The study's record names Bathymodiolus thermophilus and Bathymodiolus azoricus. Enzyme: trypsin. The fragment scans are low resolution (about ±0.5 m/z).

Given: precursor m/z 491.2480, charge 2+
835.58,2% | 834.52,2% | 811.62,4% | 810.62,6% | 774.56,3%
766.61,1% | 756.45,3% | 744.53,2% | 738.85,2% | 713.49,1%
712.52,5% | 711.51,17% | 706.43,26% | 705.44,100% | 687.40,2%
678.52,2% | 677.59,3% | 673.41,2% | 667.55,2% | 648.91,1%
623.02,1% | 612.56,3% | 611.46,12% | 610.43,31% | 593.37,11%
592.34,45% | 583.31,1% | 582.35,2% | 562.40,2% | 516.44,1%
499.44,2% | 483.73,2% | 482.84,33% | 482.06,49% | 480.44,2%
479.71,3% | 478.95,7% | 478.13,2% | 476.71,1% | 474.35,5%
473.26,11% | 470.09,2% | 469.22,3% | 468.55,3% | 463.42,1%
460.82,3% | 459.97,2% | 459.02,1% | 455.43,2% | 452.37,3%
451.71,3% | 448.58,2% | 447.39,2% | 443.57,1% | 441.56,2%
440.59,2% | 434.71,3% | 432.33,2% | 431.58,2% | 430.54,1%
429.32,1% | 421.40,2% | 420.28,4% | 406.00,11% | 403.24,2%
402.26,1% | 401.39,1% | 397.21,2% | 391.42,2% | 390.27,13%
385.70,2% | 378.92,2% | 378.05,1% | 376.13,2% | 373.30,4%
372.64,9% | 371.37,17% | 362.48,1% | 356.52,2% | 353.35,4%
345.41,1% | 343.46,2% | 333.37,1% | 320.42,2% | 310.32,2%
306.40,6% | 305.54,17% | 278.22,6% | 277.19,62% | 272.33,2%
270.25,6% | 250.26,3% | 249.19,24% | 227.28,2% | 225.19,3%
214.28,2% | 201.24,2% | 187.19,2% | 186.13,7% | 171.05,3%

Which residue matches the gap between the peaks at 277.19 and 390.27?
A gap of 113.08 fits leucine or isoleucine (L/I), residue mass 113.08.

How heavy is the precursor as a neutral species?
Using (m/z − 1.00728) × 2, the mass is 980.481 Da.

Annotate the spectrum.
[(705.44, "y7"), (277.19, "b2"), (482.06, "precursor-H2O²⁺"), (592.34, "y6"), (706.43, "y7+i"), (249.19, "a2"), (390.27, "b3"), (473.26, "b4-H2O or y5-H2O"), (593.37, "y6+i"), (420.28, "y4"), (834.52, "y8"), (391.42, "b3+i"), (835.58, "y8+i")]

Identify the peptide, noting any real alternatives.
{"FEITADTGK": 0.95}

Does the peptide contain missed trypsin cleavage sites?
Zero missed sites.

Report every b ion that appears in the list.
b2 and b3.

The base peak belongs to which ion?
The annotation at m/z 705.44 is y7, which stands for the last 7 residues (ITADTGK), charge 1+.

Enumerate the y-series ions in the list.
y4, y6, y7 and y8.